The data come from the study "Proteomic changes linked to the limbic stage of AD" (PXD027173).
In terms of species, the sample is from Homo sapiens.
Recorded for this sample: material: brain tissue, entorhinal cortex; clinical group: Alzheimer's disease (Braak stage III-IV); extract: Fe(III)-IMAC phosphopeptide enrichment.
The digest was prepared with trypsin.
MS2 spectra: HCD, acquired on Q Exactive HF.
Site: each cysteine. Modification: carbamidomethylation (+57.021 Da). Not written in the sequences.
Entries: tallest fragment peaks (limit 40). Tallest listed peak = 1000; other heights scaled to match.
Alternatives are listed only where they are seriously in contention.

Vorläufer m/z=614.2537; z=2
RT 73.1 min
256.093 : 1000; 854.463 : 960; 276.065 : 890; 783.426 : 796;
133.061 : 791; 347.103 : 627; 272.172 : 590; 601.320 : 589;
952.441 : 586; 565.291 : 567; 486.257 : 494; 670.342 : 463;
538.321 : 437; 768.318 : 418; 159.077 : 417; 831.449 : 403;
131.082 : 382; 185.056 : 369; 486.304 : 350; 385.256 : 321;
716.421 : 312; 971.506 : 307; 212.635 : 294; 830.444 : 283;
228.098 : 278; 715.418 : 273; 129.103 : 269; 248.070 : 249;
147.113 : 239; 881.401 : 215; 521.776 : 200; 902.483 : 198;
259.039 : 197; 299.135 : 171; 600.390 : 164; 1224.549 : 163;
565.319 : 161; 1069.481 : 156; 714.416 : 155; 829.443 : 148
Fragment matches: 129.103 [y1-18] | 147.113 [y1] | 248.070 [a2] | 276.065 [b2] | 347.103 [b3] | 486.257 [y4-18] | 601.320 [y5] | 670.342 [y6-98] | 768.318 [y6] | 783.426 [y7-98] | 854.463 [y8-98] | 881.401 [y7] | 952.441 [y8]
Proposed sequence: DCALS(+79.97)PDELK
Reliability: confident, 99%
Also possible: none close
Molecular formula: C47H79N12O22PS
Explained intensity: 43%
Cleavages seen: 5 of 9
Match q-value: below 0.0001
Source protein: Mitochondrial Rho GTPase 1 (RHOT1, Q8IXI2)
Species: Homo sapiens
Neutral mass: 1226.493 Da